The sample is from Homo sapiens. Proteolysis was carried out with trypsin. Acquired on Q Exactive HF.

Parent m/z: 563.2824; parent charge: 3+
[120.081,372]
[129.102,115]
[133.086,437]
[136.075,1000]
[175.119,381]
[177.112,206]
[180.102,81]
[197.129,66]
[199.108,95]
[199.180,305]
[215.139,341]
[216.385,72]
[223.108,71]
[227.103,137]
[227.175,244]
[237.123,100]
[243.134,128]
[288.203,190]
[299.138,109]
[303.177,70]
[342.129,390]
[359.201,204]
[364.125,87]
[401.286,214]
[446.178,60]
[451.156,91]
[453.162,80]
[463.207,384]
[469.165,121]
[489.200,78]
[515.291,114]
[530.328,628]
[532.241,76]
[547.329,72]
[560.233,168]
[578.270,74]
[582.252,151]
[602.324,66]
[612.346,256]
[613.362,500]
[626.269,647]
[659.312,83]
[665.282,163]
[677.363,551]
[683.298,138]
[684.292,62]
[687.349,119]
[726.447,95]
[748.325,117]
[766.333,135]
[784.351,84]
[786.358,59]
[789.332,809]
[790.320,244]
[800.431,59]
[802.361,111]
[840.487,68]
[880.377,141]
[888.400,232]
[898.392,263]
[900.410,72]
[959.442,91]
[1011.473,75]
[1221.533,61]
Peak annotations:
- y1 +R, 175.119
- y2 +L, 288.203
- y3 +I, 401.286
- y4 +E, 530.328
- y5 +M[+15.9949], 677.363
- b4, 469.165
- b5 +L, 582.252
- b6 +T, 683.298
- b7 +T, 784.351
- b8 +N, 898.392
- b9 +I, 1011.473
- y5-CH4SO, 613.362
- y6-CH4SO, 726.447
- y7-CH4SO, 840.487
- b3-H2O, 364.125
- b4-H2O, 451.156
- b6-H2O, 665.282
- b7-H2O, 766.333
- b8-H2O, 880.377
Peptide: [+42.0106]-DSHSLTTNIM[+15.9949]EILR
Reliability: low